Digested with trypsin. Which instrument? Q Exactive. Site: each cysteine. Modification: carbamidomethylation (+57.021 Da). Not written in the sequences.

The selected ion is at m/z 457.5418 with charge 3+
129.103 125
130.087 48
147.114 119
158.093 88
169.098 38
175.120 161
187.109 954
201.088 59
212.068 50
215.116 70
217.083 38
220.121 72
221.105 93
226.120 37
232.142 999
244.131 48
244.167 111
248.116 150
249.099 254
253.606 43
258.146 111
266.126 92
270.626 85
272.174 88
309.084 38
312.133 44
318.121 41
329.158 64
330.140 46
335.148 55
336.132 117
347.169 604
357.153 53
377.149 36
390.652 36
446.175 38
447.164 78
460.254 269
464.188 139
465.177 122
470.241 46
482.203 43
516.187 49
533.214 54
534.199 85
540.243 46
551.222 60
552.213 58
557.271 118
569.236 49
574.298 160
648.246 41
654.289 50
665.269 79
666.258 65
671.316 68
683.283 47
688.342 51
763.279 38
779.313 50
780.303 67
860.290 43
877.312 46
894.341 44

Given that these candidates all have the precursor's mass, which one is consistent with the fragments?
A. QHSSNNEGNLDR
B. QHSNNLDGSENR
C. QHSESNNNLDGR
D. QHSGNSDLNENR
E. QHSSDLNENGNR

Candidate C. In terms of matched b and y ions, the counts are 3 for A, 2 for B, 10 for C, 2 for D and 2 for E.

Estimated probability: 0.99
Labelled peaks:
| m/z | ion |
|---|---|
| 175.120 | y1 |
| 232.142 | y2 |
| 347.169 | y3 |
| 460.254 | y4 |
| 574.298 | y5 |
| 688.342 | y6 |
| 266.126 | b2 |
| 482.203 | b4 |
| 569.236 | b5 |
| 683.283 | b6 |
| 158.093 | y1-NH3 |
| 215.116 | y2-NH3 |
| 329.158 | y3-H2O |
| 330.140 | y3-NH3 |
| 557.271 | y5-NH3 |
| 671.316 | y6-NH3 |
| 248.116 | b2-H2O |
| 249.099 | b2-NH3 |
| 335.148 | b3-H2O |
| 336.132 | b3-NH3 |
| 464.188 | b4-H2O |
| 465.177 | b4-NH3 |
| 551.222 | b5-H2O |
| 552.213 | b5-NH3 |
| 665.269 | b6-H2O |
| 666.258 | b6-NH3 |
| 779.313 | b7-H2O |
| 780.303 | b7-NH3 |
| 390.652 | b7-NH3++ |
| 894.341 | b8-NH3 |
| 217.083 | internal SE |